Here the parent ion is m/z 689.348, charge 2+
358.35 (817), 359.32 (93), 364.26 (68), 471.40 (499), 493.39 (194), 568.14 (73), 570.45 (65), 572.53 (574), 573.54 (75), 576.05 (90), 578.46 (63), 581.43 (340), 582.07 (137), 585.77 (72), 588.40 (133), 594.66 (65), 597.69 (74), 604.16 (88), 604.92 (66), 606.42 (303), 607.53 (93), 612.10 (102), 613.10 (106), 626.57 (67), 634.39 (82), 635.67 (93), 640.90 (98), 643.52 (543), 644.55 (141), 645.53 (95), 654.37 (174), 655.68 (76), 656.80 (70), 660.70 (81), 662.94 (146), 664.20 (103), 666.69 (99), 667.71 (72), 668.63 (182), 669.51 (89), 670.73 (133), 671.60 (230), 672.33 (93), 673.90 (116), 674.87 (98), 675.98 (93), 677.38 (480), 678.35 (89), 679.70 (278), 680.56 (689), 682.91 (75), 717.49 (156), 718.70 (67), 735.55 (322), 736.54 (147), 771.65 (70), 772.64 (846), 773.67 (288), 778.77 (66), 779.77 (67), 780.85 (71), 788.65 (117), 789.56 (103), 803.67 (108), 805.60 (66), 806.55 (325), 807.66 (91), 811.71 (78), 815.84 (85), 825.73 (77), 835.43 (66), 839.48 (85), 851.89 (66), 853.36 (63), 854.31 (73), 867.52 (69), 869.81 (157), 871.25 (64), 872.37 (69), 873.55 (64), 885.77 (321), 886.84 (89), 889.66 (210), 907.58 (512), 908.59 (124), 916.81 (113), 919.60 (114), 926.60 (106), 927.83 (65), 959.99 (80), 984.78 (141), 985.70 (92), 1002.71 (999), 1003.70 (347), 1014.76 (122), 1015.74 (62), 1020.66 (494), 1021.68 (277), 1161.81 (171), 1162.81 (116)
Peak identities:
- y4, 358.35
- y4 13C, 359.32
- b3, 364.26
- y5, 471.40
- b4, 493.39
- y6, 572.53
- y6 13C, 573.54
- a5, 578.46
- y11++, 581.43
- b5-H2O, 588.40
- b5, 606.42
- b5 13C, 607.53
- y7-NH3, 626.57
- y7, 643.52
- y7 13C, 644.55
- parent-H2O++, 680.56
- b6-H2O, 717.49
- b6, 735.55
- b6 13C, 736.54
- y8, 772.64
- y8 13C, 773.67
- b7, 806.55
- b7 13C, 807.66
- y9, 885.77
- y9 13C, 886.84
- b8-H2O, 889.66
- b8, 907.58
- b8 13C, 908.59
- y10, 1014.76
- y10 13C, 1015.74
- b9, 1020.66
- b9 13C, 1021.68
- y11, 1161.81
- y11 13C, 1162.81
ID: SEFELEATLPGGK
Estimated probability: 99%
PTMs: none
Formula: C61H96N14O22
Calculated monoisotopic mass: 1376.6824 Da
Intensity explained: 54%
Backbone bonds with an ion: 8 of 12
Precursor neutral mass: 1376.681 Da

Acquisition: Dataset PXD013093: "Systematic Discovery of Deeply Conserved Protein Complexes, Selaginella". Material from Selaginella moellendorffii was analysed. Recorded for this sample: run type: fraction series; material: green tissue; extract: native protein extract, size exclusion chromatography; fraction: SEC fraction 06. Proteolysis: trypsin. Tandem mass spectra were obtained on Orbitrap Fusion Lumos. Expect fragment mass errors of up to 0.5 m/z.